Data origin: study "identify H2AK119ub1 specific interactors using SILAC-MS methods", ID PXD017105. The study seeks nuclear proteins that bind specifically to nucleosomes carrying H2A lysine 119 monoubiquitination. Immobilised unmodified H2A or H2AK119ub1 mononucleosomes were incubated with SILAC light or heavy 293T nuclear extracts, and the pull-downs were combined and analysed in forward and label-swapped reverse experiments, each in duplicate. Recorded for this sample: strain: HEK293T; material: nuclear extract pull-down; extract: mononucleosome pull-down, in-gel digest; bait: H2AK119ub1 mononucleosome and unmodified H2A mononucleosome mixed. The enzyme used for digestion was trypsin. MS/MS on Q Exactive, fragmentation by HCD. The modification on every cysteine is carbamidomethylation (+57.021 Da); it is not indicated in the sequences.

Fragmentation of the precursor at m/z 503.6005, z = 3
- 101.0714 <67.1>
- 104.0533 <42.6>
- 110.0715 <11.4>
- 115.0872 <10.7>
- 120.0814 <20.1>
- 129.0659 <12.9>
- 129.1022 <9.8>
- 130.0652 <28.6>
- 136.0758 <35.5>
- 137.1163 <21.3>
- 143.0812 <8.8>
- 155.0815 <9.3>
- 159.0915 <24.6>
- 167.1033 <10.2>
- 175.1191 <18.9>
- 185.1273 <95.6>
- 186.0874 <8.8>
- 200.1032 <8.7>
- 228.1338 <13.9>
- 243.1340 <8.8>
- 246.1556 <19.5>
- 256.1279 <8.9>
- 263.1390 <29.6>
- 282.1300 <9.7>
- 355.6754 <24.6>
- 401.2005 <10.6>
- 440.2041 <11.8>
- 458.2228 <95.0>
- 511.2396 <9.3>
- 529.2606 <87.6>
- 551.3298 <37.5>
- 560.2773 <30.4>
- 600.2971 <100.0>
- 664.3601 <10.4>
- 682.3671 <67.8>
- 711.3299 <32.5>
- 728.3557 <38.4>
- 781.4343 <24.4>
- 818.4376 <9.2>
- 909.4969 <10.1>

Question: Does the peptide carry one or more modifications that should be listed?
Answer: Yes. Modification list: a heavy SILAC label on K1 and a heavy SILAC label on R14.

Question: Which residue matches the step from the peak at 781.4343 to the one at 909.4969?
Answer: A difference of 128.0626 is observed; it matches glutamine (Q), residue mass 128.0586.

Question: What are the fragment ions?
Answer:
| m/z | ion |
|---|---|
| 185.1273 | y1 |
| 401.2005 | y3 |
| 458.2228 | y4 |
| 529.2606 | y5 |
| 600.2971 | y6 |
| 728.3557 | y7 |
| 551.3298 | b5 |
| 682.3671 | b6 |
| 781.4343 | b7 |
| 909.4969 | b8 |
| 256.1279 | y5-H2O(2+) |
| 711.3299 | y7-NH3 |
| 355.6754 | y7-H2O(2+) |
| 664.3601 | b6-H2O |
| 115.0872 | int. AA-CO |
| 129.0659 | int. AG |
| 143.0812 | int. AA |
| 200.1032 | int. QA |
| 228.1338 | int. VQ |
| 243.1340 | int. LE |
| 101.0714 | Q immonium |
| 104.0533 | M immonium |

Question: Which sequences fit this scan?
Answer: K(+8)TALEMVQAAGTDR(+10), 0.99

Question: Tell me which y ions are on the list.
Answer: y1, y3, y4, y5, y6 and y7.

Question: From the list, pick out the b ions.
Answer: b5, b6, b7 and b8.

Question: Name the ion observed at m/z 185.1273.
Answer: The peak at m/z 185.1273 comes from y1, that is, the last residue (R), charge 1+.

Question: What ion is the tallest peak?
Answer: m/z 600.2971, ion y6, the last 6 residues (AAGTDR), charge 1+.